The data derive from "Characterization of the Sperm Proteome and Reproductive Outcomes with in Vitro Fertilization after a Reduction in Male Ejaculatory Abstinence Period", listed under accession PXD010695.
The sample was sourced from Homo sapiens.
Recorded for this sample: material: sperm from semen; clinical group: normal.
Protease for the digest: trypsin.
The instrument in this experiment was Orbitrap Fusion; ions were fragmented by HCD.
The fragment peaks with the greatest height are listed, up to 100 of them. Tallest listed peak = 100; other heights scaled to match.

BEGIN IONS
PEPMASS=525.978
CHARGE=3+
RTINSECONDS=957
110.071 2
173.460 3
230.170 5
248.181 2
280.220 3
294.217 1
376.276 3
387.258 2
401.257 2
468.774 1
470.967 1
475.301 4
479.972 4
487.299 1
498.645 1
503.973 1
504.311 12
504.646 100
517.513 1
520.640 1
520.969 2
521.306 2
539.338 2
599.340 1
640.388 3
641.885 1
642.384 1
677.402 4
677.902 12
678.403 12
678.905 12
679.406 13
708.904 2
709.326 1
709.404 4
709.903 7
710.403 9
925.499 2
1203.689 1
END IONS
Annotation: cleaved tag at 230.170; b1^2 at 294.217; y1 at 376.276; b4^2 at 468.774; precursor-CH4SO^3 at 504.646; y2 at 539.338; y3 at 640.388; y6-CH4SO at 925.499
ID: (+229.16)-K(+229.16)M(+15.99)MATYK(+229.16) (confidence 0.45); alternatively (+229.16)-K(+229.16)MM(+15.99)ATYK(+229.16) (confidence 0.45)
The site of the modification is ambiguous.
Precursor neutral mass: 1574.912 Da